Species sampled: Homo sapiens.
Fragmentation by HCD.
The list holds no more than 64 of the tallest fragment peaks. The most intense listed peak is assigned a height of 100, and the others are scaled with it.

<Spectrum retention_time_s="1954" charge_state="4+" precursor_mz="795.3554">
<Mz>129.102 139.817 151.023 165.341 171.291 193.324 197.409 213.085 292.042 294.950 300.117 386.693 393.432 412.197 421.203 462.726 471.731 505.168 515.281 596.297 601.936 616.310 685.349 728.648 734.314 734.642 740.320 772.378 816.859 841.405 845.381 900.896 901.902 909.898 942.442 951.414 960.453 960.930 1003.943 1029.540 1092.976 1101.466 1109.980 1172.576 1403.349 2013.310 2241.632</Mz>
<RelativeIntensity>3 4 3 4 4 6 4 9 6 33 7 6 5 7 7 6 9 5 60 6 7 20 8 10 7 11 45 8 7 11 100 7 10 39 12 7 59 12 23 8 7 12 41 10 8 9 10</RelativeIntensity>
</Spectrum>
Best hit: KEAPSTASSTPDSTEGGNDDSDFRELHTAR - 90%
Mods: none
Precursor mass error: -5.0 ppm
Matched intensity: 73%
Bond coverage: 9 of 29
Residues whose order the peaks leave open: K1-A7, S9-T10, P11-D12, S13-T14, G17-D20, S21-D22, F23-R30
Ion assignments:
internal PD: 213.085
internal PDS: 300.117
b8++: 386.693
b9-H2O++: 421.203
b10-H2O++: 471.731
y8++: 515.281
b6-H2O: 596.297
y10++: 616.310
b7: 685.349
y20+++: 740.320
b8: 772.378
y14++: 816.859
b9-H2O: 841.405
y15++: 845.381
y16-H2O++: 900.896
y16++: 909.898
b10-H2O: 942.442
y17-H2O++: 951.414
b10: 960.453
y18++: 1003.943
y8: 1029.540
y20-NH3++: 1101.466
y20++: 1109.980